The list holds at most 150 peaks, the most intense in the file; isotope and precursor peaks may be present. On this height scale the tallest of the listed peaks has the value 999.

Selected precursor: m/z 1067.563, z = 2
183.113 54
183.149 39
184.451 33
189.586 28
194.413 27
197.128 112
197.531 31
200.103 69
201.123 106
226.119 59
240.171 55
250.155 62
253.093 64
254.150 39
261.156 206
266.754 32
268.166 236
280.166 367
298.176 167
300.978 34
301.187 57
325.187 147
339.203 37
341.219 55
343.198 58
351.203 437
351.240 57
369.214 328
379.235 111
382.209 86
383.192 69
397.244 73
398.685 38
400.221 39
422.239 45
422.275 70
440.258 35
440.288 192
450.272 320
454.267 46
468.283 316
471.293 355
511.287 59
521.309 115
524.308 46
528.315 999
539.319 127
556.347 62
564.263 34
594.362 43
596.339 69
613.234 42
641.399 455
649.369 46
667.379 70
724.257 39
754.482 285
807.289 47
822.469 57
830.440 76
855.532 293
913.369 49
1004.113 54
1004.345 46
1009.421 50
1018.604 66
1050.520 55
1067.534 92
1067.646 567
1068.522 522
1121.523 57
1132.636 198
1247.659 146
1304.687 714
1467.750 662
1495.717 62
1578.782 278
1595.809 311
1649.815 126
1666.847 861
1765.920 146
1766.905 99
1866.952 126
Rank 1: APVTVAQYGDNYTLLGPLNK 99%
Molecular formula: C97H152N24O30 | Theoretical neutral mass: 2133.1106 Da | Bonds covered: 15 of 19 | Protein's organism: Saccharomyces cerevisiae | Precursor neutral mass: 2133.111 Da | Residues whose order the peaks leave open: A1-V3, P17-L18, N19-K20
Peak identities: y2 (261.156) | y4 (471.293) | y5 (528.315) | y6 (641.399) | y7 (754.482) | y8 (855.532) | y9 (1018.604) | y10 (1132.636) | y11 (1247.659) | y12 (1304.687) | y13 (1467.750) | y14 (1595.809) | y15 (1666.847) | y16 (1765.920) | y17 (1866.952) | b3 (268.166) | b4 (369.214) | b5 (468.283) | b6 (539.319) | b7 (667.379) | b8 (830.440) | y4-NH3 (454.267) | y5-NH3 (511.287) | y14-NH3 (1578.782) | y15-NH3 (1649.815) | b3-H2O (250.155) | b4-H2O (351.203) | b5-H2O (450.272) | b6-H2O (521.309) | b7-H2O (649.369) | a3 (240.171) | a4 (341.219) | a5 (440.288) | internal VT-H2O (183.113) | internal PV (197.128) | internal AQ (200.103) | internal VT (201.123) | internal PVT-H2O (280.166) | internal PVT (298.176) | internal PLN (325.187) | internal GPLN (382.209) | internal PVTV (397.244) | internal TVAQ (400.221) | internal PVTVAQ (596.339)

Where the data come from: Derived from Saccharomyces cerevisiae. The sample: material: affinity pull-down eluate. The proteins were cleaved with trypsin. Spectrometer: Orbitrap Fusion Lumos. Charge deconvolution was applied to those fragments whose charge was readable.